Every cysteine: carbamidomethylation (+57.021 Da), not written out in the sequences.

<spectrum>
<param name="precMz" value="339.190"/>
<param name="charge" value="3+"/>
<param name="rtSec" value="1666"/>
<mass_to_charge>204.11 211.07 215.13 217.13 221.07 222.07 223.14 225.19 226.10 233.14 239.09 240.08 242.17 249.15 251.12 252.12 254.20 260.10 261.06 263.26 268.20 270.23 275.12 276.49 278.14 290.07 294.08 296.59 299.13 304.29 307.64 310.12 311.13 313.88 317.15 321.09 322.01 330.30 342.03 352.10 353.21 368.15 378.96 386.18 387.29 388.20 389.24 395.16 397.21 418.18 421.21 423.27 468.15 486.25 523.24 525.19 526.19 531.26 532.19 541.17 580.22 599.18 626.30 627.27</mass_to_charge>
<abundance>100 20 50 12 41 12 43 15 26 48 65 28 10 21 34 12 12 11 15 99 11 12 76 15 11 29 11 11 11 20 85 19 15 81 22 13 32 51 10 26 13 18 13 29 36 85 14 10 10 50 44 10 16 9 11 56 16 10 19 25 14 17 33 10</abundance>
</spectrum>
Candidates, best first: {"EIFTHIAGK": "confident, 98%"}
Chemical formula: C47H74N12O13
Monoisotopic mass: 1014.5498 Da
Matched intensity: 36%
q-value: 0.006
Species: Bacillus subtilis
Precursor neutral mass: 1014.548 Da
Stretches of unproven order: E1-I2, G8-K9
Peak labels: 204.11 is y2, 275.12 is y3, 388.20 is y4, 525.19 is y5, 263.26 is y5^2, 626.30 is y6, 313.88 is y6^2, 387.29 is y7^2, 215.13 is a2, 389.24 is y4 13C, 526.19 is y5 13C, 627.27 is y6 13C

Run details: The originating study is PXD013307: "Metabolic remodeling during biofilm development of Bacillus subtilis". The analysed material came from Bacillus subtilis subsp. subtilis NCIB 3610 = ATCC 6051 = DSM 10. Sample conditions: strain: NCIB 3610; material: pellicle biofilm cells; time: 32 h. The sample was digested using trypsin. Fragmentation was carried out by HCD. MS2 resolution: low (0.5 m/z tolerance).